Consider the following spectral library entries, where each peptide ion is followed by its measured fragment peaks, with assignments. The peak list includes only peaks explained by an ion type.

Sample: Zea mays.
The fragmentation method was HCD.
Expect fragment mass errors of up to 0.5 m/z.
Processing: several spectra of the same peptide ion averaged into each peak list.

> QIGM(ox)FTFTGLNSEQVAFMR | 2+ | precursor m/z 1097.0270
Mz=175.2 | y=388 | id=y(1)
Mz=214.2 | y=292 | id=a(2)
Mz=429.2 | y=627 | id=b(4)-NH3
Mz=435.4 | y=252 | id=y(3)-H2O
Mz=453.3 | y=398 | id=y(3)
Mz=524.4 | y=480 | id=y(4)
Mz=623.5 | y=257 | id=y(5)
Mz=694.4 | y=435 | id=b(6)
Mz=880.6 | y=259 | id=y(7)
Mz=967.5 | y=395 | id=y(8)
Mz=1081.7 | y=612 | id=y(9)
Mz=1088.3 | y=634 | id=precursor-H2O++
Mz=1194.6 | y=290 | id=y(10)
Mz=1251.7 | y=991 | id=y(11)
Mz=1252.6 | y=350 | id=y(11) isotope
Mz=1352.8 | y=999 | id=y(12)
Mz=1353.8 | y=371 | id=y(12) isotope
Mz=1499.9 | y=750 | id=y(13)
Mz=1500.8 | y=321 | id=y(13) isotope
Mz=1600.9 | y=558 | id=y(14)
Mz=1747.9 | y=267 | id=y(15)
Estimated probability: 0.99

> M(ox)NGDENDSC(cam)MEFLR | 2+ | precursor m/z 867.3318
Mz=175.1 | y=999 | id=y(1)
Mz=245.0 | y=387 | id=b(2)-NH3
Mz=262.1 | y=453 | id=b(2)
Mz=288.1 | y=306 | id=y(2)
Mz=302.0 | y=198 | id=b(3)-NH3
Mz=417.0 | y=269 | id=b(4)-NH3
Mz=434.1 | y=201 | id=b(4)
Mz=435.3 | y=807 | id=y(3)
Mz=436.3 | y=291 | id=y(3) isotope
Mz=564.2 | y=512 | id=y(4)
Mz=565.2 | y=222 | id=y(4) isotope
Mz=695.3 | y=436 | id=y(5)
Mz=696.4 | y=197 | id=y(5) isotope
Mz=855.3 | y=475 | id=y(6)
Mz=856.4 | y=248 | id=y(6) isotope
Mz=942.4 | y=817 | id=y(7)
Mz=943.3 | y=534 | id=y(7) isotope
Mz=1057.4 | y=547 | id=y(8)
Mz=1058.4 | y=354 | id=y(8) isotope
Mz=1171.4 | y=544 | id=y(9)
Mz=1172.4 | y=491 | id=y(9) isotope
Mz=1300.5 | y=411 | id=y(10)
Mz=1301.5 | y=257 | id=y(10) isotope
Mz=1415.6 | y=244 | id=y(11)
Mz=1416.6 | y=203 | id=y(11) isotope
Mz=1472.6 | y=289 | id=y(12)
Mz=1473.5 | y=269 | id=y(12) isotope
Estimated probability: 0.99

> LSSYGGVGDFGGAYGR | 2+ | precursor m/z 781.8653
Mz=136.0 | y=298 | id=imm. Y
Mz=175.1 | y=128 | id=y(1)
Mz=183.2 | y=101 | id=b(2)-H2O
Mz=395.3 | y=109 | id=y(3)
Mz=423.3 | y=47 | id=a(4)
Mz=466.3 | y=62 | id=y(4)
Mz=580.4 | y=249 | id=y(6)
Mz=727.5 | y=625 | id=y(7)
Mz=728.5 | y=188 | id=y(7) isotope
Mz=842.5 | y=144 | id=y(8)
Mz=843.5 | y=78 | id=y(8) isotope
Mz=899.5 | y=999 | id=y(9)
Mz=1055.5 | y=352 | id=y(11)
Mz=1056.6 | y=137 | id=y(11) isotope
Mz=1112.6 | y=777 | id=y(12)
Mz=1275.7 | y=126 | id=y(13)
Estimated probability: 0.99

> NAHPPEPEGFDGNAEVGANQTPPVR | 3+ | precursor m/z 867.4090
Mz=175.1 | y=209 | id=y(1)
Mz=323.2 | y=106 | id=b(3)
Mz=468.3 | y=766 | id=y(4)
Mz=469.3 | y=221 | id=y(4) isotope
Mz=569.4 | y=180 | id=y(5)
Mz=624.7 | y=98 | id=b(12)++
Mz=646.4 | y=286 | id=b(6)
Mz=647.5 | y=100 | id=b(6) isotope
Mz=681.7 | y=106 | id=b(13)++
Mz=717.6 | y=269 | id=b(14)++
Mz=781.9 | y=153 | id=b(15)++
Mz=811.6 | y=207 | id=y(7)
Mz=812.6 | y=121 | id=y(7) isotope
Mz=882.5 | y=212 | id=y(8)
Mz=922.6 | y=108 | id=y(9)-NH3
Mz=939.6 | y=999 | id=y(9)
Mz=940.6 | y=357 | id=y(9) isotope
Mz=1038.6 | y=440 | id=y(10)
Mz=1039.6 | y=204 | id=y(10) isotope
Mz=1167.7 | y=204 | id=y(11)
Mz=1168.7 | y=110 | id=y(11) isotope
Mz=1238.8 | y=122 | id=y(12)
Estimated probability: 0.99

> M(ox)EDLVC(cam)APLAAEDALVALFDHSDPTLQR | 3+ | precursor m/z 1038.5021
Mz=175.2 | y=79 | id=y(1)
Mz=259.1 | y=95 | id=b(2)-H2O or y(4)++
Mz=277.1 | y=241 | id=b(2)
Mz=392.2 | y=664 | id=b(3)
Mz=393.2 | y=132 | id=b(3) isotope
Mz=477.3 | y=156 | id=a(4) or y(8)++
Mz=505.3 | y=309 | id=b(4)
Mz=506.3 | y=83 | id=b(4) isotope
Mz=576.4 | y=84 | id=a(5)
Mz=597.4 | y=145 | id=y(5)-NH3
Mz=604.4 | y=120 | id=b(5)
Mz=614.5 | y=999 | id=y(5)
Mz=615.4 | y=293 | id=y(5) isotope
Mz=816.6 | y=90 | id=y(7)
Mz=953.6 | y=279 | id=y(8)
Mz=954.6 | y=123 | id=y(8) isotope
Mz=1035.4 | y=102 | id=y(19)++
Mz=1068.6 | y=151 | id=y(9)
Mz=1140.4 | y=510 | id=y(21)++
Mz=1175.9 | y=143 | id=y(22)++
Mz=1215.7 | y=182 | id=y(10)
Mz=1216.7 | y=131 | id=y(10) isotope
Mz=1255.9 | y=312 | id=y(23)++
Mz=1305.5 | y=150 | id=y(24)++
Mz=1328.8 | y=160 | id=y(11)
Mz=1329.8 | y=133 | id=y(11) isotope
Mz=1399.8 | y=398 | id=y(12)
Mz=1400.8 | y=231 | id=y(12) isotope
Mz=1498.9 | y=175 | id=y(13)
Mz=1499.9 | y=127 | id=y(13) isotope
Estimated probability: 0.99